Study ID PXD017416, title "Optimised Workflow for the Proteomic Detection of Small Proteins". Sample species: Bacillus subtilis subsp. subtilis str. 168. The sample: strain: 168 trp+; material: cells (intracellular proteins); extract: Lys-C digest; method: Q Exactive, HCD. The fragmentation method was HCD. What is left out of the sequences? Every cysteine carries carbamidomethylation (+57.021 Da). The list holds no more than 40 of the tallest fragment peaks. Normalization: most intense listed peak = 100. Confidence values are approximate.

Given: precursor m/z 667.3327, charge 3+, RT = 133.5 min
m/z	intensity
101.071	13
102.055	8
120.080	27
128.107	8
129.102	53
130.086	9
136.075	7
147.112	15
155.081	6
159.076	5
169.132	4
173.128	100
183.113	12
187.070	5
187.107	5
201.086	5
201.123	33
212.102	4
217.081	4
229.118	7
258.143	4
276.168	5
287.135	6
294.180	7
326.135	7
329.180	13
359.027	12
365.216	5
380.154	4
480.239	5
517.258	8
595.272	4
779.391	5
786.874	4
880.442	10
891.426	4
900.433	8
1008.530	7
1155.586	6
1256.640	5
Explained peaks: y1 at 147.112; y2 at 294.180; y3 at 365.216; y3++ at 183.113; y4 at 480.239; y5 at 595.272; y7 at 779.391; y8 at 880.442; y9 at 1008.530; y10 at 1155.586; y11 at 1256.640; y16++ at 900.433; b2 at 201.123; y1-H2O at 129.102; y1-NH3 at 130.086; y2-H2O at 276.168; y16-H2O++ at 891.426; a2 at 173.128; internal DA-CO at 159.076; internal DA at 187.070; internal AE at 201.086; internal VE at 229.118; imm(E) at 102.055; imm(F) at 120.080
Assignment: TVEVDAETFKTALDDAFK, firm, 99%
Formula: C89H138N20O32; Error: -1.2 ppm; Share of listed intensity explained: 77%; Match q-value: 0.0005; Neutral mass: 1998.976 Da; Peptide ends: one end was not made by the enzyme